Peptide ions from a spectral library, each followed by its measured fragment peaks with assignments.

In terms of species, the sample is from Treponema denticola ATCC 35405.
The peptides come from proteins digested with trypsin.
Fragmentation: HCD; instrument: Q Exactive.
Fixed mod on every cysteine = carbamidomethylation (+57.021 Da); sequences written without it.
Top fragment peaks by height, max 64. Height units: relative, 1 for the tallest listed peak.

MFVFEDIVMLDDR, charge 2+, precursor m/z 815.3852
```text
	120.08=0.932 (F immonium)
	128.11=0.303
	129.10=0.136
	132.08=0.056
	136.08=0.087
	147.11=0.106
	155.12=0.158
	159.11=0.059
	169.13=0.080
	173.13=0.117
	175.12=0.434 (y1)
	183.15=0.300
	195.09=0.073
	197.13=0.113
	201.12=0.079 (internal DI-28)
	206.10=0.210
	211.14=0.180
	217.14=0.058
	219.15=0.251 (internal FV-28)
	223.11=0.150
	225.12=0.059
	229.12=0.064 (internal DI)
	230.11=0.111
	247.14=0.201 (internal FV)
	251.12=1.000 (a2)
	253.19=0.058
	266.15=0.201
	277.12=0.092 (internal FE)
	279.12=0.698 (b2)
	280.17=0.138
	284.16=0.107
	290.15=0.535 (y2)
	298.18=0.104
	301.13=0.058
	308.17=0.064
	310.18=0.081
	311.17=0.097
	318.18=0.090
	328.19=0.062 (internal DIV)
	336.19=0.056
	358.16=0.075
	378.18=0.174 (b3)
	380.19=0.067
	392.15=0.137 (internal FED)
	398.20=0.152
	405.17=0.072 (y3)
	447.24=0.077
	504.26=0.097
	511.29=0.067
	526.29=0.055
	595.33=0.060
	617.34=0.083
	649.29=0.151 (y5)
	748.37=0.182 (y6)
	827.48=0.106
	828.48=0.183
	861.45=0.287 (y7)
	976.48=0.211 (y8)
	1105.52=0.194 (y9)
	1143.62=0.062
	1144.62=0.065
	1252.59=0.321 (y10)
	1351.66=0.133 (y11)
	1354.76=0.066
```
Reliability: 99%

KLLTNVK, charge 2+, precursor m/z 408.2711
```text
	120.08=0.038
	129.07=0.013
	129.10=1.000 (y1-18)
	129.11=0.014
	130.09=0.193 (y1-17)
	136.08=0.045
	147.11=0.263 (y1)
	161.00=0.073
	169.10=0.013
	169.13=0.030
	175.12=0.115
	183.11=0.037
	186.12=0.086
	191.09=0.029
	197.13=0.055
	197.16=0.160
	198.09=0.032
	199.18=0.068
	207.11=0.046
	214.12=0.036
	214.19=0.014 (a2)
	215.14=0.037
	216.10=0.157
	221.01=0.078
	224.18=0.054 (b2-18)
	225.16=0.058 (b2-17)
	227.18=0.096
	228.17=0.013 (y2-18)
	239.12=0.013
	242.19=0.030 (b2)
	244.17=0.014
	246.18=0.123 (y2)
	260.20=0.023
	274.19=0.041
	275.21=0.014
	298.18=0.013
	310.21=0.014 (internal LLT-18)
	311.17=0.134 (internal LTN-18)
	314.99=0.032
	315.17=0.071 (internal TNV)
	328.22=0.025 (internal LLT)
	329.18=0.154 (internal LTN)
	343.20=0.070 (y3-17)
	345.18=0.013
	360.22=0.136 (y3)
	383.23=0.013
	399.76=0.013 (precursor-17^2)
	400.26=0.068
	424.26=0.047
	428.25=0.057 (internal LTNV)
	442.27=0.043
	443.26=0.026 (y4-18)
	444.25=0.037 (y4-17)
	461.27=0.202 (y4)
	471.26=0.013
	504.28=0.023
	513.34=0.027
	535.33=0.013
	541.34=0.031
	553.34=0.050 (b5-17)
	556.35=0.040 (y5-18)
	574.36=0.243 (y5)
	687.44=0.184 (y6)
	697.43=0.024
```
Reliability: 99%

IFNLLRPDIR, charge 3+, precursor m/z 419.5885
```text
	120.08=0.667 (F immonium)
	123.99=0.022
	129.10=0.169
	130.09=0.066
	136.08=0.106
	147.11=0.080
	156.11=0.048
	157.06=0.037
	157.11=0.028 (y1-18)
	158.09=0.076 (y1-17)
	162.09=0.023
	169.13=0.029
	173.13=0.029
	175.07=0.038
	175.12=0.476 (y1)
	178.05=0.089
	181.10=0.024
	183.11=0.032
	183.15=0.024
	185.06=0.026
	199.07=0.044
	199.18=0.023
	200.14=0.085 (internal NL-28)
	201.12=0.024
	203.07=0.091
	207.11=0.023
	210.03=0.214
	211.18=0.025
	217.08=0.036
	217.10=0.027
	217.14=0.028
	228.13=0.052 (internal NL)
	233.17=0.147 (a2)
	245.17=0.021
	253.17=0.057
	257.16=0.022
	261.16=0.026 (b2)
	262.12=0.115 (internal FN)
	270.19=0.021 (y2-18)
	271.18=0.078 (y2-17)
	272.09=0.094
	288.20=1.000 (y2)
	289.13=0.021
	290.10=0.031
	303.21=0.039
	341.22=0.022 (internal NLL)
	375.20=0.059 (b3)
	392.24=0.029
	432.26=0.023
	482.27=0.039 (y4-18)
	497.32=0.027 (internal NLLR)
	498.80=0.044 (y8^2)
	500.28=0.053 (y4)
	572.34=0.069 (y9^2)
	595.36=0.031
	603.32=0.039
	637.42=0.047
	639.36=0.037 (y5-17)
	644.39=0.037
	692.38=0.031
	709.40=0.200
	752.44=0.055 (y6-17)
	784.48=0.061
	856.47=0.248
```
Reliability: 99%

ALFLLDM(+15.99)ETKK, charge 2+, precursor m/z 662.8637
```text
	120.08=1.000 (F immonium)
	129.10=0.719 (y1-18)
	130.09=0.168 (y1-17)
	136.08=0.372
	147.11=0.222 (y1)
	155.08=0.052
	157.13=0.488 (a2)
	159.09=0.116
	169.10=0.056
	172.07=0.086
	175.12=0.445
	183.15=0.058
	185.09=0.051
	185.13=0.401 (b2)
	186.09=0.067
	186.12=0.058
	195.11=0.065
	199.07=0.056
	199.18=0.066
	201.12=0.057
	211.14=0.067
	212.14=0.058
	226.12=0.073
	227.18=0.051
	229.12=0.076
	230.15=0.106
	233.17=0.268
	252.13=0.072
	261.16=0.289
	263.14=0.089
	266.08=0.066
	269.16=0.051
	275.21=0.063 (y2)
	283.10=0.087
	287.18=0.118
	297.16=0.075
	301.13=0.052
	306.16=0.051
	314.18=0.052
	324.23=0.068
	332.20=0.220 (b3)
	376.26=0.080 (y3)
	380.19=0.055
	397.22=0.098
	415.23=0.059
	447.24=0.117
	474.27=0.068
	587.35=0.123
	588.34=0.099 (y5-64)
	594.31=0.074
	652.34=0.076 (y5)
	665.34=0.052
	700.44=0.085
	703.36=0.127 (y6-64)
	767.36=0.116 (y6)
	807.41=0.056
	816.45=0.216 (y7-64)
	880.45=0.183 (y7)
	910.57=0.624
	929.53=0.113 (y8-64)
	993.53=0.075 (y8)
	1011.62=0.127
	1076.60=0.085 (y9-64)
	1196.70=0.194
```
Reliability: 99%

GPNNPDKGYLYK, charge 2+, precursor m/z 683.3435
```text
	120.07=0.120
	120.08=0.736
	127.09=0.352 (a2)
	129.07=0.045
	129.10=0.864 (y1-18)
	130.09=0.539 (y1-17)
	136.08=1.000 (Y immonium)
	147.11=0.669 (y1)
	155.08=0.172 (b2)
	161.09=0.041
	175.07=0.090
	175.12=0.214
	193.10=0.155
	212.10=0.170
	217.10=0.127
	221.09=0.042
	226.12=0.040
	233.15=0.041
	235.11=0.165
	240.13=0.040
	258.15=0.046
	260.09=0.406
	263.10=0.211
	269.12=0.075 (b3)
	292.17=0.076 (y2-18)
	309.12=0.039
	310.18=0.547 (y2)
	320.12=0.173
	321.12=0.045
	334.17=0.062 (internal GYL)
	338.14=0.159
	341.18=0.119 (internal PDK)
	342.17=0.044
	345.18=0.139
	366.14=0.088 (b4-17)
	372.21=0.041
	373.17=0.078
	373.21=0.043
	374.17=0.104
	383.17=0.112 (b4)
	423.26=0.095 (y3)
	424.26=0.100
	437.19=0.116
	454.24=0.118
	460.17=0.040
	470.26=0.174
	561.27=0.039
	619.31=0.192
	626.36=0.099
	635.28=0.112
	643.35=0.124 (y5)
	674.36=0.171 (internal PDKGYL)
	675.34=0.039
	755.41=0.150
	756.35=0.073
	771.44=0.104 (y6)
	837.42=0.102
	866.44=0.078
	884.45=0.354
	926.40=0.042 (b9-17)
	976.44=0.098
	983.52=0.182 (y8)
	1104.53=0.283
	1219.57=0.167 (b11)
```
Reliability: 99%